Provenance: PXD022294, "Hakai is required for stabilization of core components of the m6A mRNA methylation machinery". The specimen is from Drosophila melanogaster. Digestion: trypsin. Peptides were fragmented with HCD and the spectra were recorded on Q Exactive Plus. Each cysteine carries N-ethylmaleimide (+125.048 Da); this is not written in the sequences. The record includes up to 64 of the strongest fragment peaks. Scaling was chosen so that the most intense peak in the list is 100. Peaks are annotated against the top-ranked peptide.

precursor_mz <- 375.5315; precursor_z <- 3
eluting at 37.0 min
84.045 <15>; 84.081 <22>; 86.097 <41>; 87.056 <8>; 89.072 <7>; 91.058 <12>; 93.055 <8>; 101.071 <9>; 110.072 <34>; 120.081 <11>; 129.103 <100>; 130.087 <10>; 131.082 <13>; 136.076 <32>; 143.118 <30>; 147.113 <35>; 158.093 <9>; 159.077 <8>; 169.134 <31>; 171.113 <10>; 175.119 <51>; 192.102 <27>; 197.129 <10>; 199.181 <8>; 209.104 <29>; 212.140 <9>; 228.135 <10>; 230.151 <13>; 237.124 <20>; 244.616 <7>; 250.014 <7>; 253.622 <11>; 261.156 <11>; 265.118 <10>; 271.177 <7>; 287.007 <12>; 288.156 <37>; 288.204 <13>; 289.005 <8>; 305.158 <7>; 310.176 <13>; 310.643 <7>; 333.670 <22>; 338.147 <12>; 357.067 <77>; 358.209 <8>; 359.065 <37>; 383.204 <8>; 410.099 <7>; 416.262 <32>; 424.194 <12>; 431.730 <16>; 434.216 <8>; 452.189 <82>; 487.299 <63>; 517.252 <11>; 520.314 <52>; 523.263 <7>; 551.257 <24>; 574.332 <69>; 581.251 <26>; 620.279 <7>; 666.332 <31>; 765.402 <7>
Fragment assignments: 175.119 = y1; 288.204 = y2; 416.262 = y3; 487.299 = y4; 574.332 = y5; 209.104 = b2; 338.147 = b3; 452.189 = b4; 551.257 = b5; 158.093 = y1-NH3; 271.177 = y2-NH3; 620.279 = b6-H2O; 310.643 = b6-H2O++; 424.194 = a4; 523.263 = a5; 84.045 = immonium E-H2O; 86.097 = immonium L/I; 87.056 = immonium N; 101.071 = immonium Q; 110.072 = immonium H
Hits:
- HAENVSAQLR: 99%
Elemental formula: C46H77N17O16
Precursor mass error: -0.7 ppm
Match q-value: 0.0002
Species: Drosophila melanogaster
Measured neutral mass: 1123.573 Da